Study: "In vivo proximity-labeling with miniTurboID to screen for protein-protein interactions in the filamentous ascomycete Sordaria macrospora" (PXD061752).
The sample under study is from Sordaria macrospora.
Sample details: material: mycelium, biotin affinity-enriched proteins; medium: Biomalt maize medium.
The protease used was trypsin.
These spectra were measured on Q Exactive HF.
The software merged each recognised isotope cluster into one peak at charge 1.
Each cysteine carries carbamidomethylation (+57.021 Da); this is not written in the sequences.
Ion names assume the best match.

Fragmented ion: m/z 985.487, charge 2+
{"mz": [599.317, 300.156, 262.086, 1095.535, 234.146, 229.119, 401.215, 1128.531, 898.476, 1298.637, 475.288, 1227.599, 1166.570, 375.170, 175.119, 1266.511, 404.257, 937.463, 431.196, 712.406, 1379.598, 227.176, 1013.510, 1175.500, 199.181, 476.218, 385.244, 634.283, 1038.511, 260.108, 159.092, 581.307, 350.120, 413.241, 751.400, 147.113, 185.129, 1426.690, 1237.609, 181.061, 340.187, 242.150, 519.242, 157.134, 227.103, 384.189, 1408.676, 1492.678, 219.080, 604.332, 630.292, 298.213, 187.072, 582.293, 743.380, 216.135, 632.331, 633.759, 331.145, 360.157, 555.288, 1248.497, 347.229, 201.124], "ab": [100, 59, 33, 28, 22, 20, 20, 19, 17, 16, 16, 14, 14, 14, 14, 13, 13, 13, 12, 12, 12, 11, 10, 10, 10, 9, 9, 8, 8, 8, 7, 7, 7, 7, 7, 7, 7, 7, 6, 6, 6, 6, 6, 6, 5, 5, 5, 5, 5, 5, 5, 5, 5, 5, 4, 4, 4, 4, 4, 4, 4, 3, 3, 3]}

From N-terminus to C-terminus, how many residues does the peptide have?
Number of residues: 17.

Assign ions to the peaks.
[(599.317, "y5"), (300.156, "b3"), (229.119, "b2"), (401.215, "y3"), (1128.531, "y9"), (898.476, "y7"), (1298.637, "y11"), (1227.599, "y10"), (175.119, "y1"), (431.196, "int DALM"), (712.406, "y6"), (1013.510, "y8"), (385.244, "a4"), (260.108, "int MQ"), (159.092, "imm W"), (581.307, "y5-18"), (413.241, "b4"), (185.129, "int AL"), (1426.690, "y12"), (157.134, "int AL-28"), (227.103, "int PE"), (384.189, "y3-17"), (1408.676, "y12-18"), (187.072, "int DA"), (582.293, "y5-17"), (743.380, "b7"), (331.145, "int MQA"), (201.124, "a2")]

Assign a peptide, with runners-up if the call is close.
IDALMQAVDDWIPTPER
Confidence in the match: very strong

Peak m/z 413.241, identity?
You are looking at b4 at m/z 413.241, which corresponds to the first 4 residues (IDAL), charge 1+.